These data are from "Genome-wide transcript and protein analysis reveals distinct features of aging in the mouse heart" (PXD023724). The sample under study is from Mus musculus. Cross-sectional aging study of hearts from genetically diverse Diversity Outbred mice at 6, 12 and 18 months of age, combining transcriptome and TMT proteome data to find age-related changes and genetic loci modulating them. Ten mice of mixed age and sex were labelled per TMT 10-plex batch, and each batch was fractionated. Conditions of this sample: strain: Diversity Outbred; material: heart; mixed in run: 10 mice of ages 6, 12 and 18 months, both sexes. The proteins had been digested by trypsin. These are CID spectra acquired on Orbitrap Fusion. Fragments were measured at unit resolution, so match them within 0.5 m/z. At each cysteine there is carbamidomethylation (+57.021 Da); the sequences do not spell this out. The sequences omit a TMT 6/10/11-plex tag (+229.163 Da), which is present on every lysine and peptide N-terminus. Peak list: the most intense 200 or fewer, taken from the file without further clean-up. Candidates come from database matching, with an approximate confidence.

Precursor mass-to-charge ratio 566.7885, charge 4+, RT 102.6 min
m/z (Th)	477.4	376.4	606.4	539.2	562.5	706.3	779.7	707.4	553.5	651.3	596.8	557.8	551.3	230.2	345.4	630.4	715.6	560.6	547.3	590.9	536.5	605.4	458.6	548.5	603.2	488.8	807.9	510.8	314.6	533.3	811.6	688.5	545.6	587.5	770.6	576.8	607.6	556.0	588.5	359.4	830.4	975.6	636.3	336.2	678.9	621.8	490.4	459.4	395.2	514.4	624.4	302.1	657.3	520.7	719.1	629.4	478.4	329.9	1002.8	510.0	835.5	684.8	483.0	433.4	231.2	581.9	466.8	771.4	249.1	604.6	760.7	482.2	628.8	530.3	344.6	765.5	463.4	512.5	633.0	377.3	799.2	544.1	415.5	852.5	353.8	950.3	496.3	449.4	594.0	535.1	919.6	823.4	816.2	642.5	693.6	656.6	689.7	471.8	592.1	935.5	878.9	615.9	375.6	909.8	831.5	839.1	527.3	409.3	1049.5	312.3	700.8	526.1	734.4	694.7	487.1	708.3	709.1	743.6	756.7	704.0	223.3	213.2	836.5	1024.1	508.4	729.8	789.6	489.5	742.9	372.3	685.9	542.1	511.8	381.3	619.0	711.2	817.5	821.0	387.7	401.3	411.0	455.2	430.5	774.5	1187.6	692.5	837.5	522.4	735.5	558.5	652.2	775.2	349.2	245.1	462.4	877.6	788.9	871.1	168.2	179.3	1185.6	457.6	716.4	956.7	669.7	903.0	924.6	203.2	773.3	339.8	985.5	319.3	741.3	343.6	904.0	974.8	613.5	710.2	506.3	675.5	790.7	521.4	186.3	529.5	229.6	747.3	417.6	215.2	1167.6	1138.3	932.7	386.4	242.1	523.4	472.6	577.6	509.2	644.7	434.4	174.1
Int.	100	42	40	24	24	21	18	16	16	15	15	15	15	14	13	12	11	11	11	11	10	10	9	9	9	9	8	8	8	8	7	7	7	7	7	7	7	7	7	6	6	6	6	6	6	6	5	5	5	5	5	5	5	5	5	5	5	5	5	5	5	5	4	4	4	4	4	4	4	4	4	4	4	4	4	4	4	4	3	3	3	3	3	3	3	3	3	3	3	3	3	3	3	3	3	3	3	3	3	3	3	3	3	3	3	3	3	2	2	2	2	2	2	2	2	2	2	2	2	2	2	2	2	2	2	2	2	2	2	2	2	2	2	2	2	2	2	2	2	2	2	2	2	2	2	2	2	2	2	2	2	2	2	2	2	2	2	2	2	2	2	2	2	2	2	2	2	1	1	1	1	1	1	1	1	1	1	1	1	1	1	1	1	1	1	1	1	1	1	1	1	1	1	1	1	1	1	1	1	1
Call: EVFTEQADLSGITETK plus a calcium ion in place of two protons (+37.947 Da), site not determined (90%)
From protein: Serine protease inhibitor A3K (Serpina3k, P07759); Location: 335-350; Observed mass: 2263.125 Da
Fragment assignments: 376.4 y1, 377.3 y1+i, 477.4 y2, 478.4 y2+i, 562.5 p-H2O⁴⁺, 605.4 b3, 606.4 y3, 607.6 y3+i, 651.3 y10²⁺ or b9²⁺, 706.3 b4 or y11-H2O²⁺, 715.6 y11²⁺, 779.7 b12²⁺ or y12²⁺, 835.5 b5, 836.5 b5+i